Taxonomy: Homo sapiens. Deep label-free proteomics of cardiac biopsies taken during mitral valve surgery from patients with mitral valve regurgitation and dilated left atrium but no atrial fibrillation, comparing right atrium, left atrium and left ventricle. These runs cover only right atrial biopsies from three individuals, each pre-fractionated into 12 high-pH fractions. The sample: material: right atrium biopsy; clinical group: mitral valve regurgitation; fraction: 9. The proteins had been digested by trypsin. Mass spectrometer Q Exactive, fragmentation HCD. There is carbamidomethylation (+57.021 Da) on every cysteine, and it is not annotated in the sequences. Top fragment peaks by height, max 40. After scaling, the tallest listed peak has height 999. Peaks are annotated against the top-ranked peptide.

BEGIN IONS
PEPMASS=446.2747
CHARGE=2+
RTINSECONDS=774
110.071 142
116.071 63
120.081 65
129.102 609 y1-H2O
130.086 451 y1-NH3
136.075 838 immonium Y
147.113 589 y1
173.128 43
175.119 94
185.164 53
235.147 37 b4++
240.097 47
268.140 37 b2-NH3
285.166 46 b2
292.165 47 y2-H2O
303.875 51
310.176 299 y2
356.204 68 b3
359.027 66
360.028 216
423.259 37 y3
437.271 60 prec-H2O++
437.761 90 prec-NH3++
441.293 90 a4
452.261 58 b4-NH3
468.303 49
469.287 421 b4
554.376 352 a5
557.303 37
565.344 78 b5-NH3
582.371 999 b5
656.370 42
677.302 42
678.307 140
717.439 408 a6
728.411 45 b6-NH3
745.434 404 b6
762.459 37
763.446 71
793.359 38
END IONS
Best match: QRAILYK
Confidence: 99%
Molecular formula: C41H70N12O10
Precursor mass error: +1.2 ppm
Bond coverage: 5 of 6
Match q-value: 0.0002
Protein match: Large ribosomal subunit protein eL8 (RPL7A, P62424)
Position in protein: 66-72
Neutral mass: 890.535 Da
Residues the ladder does not order: Q1-R2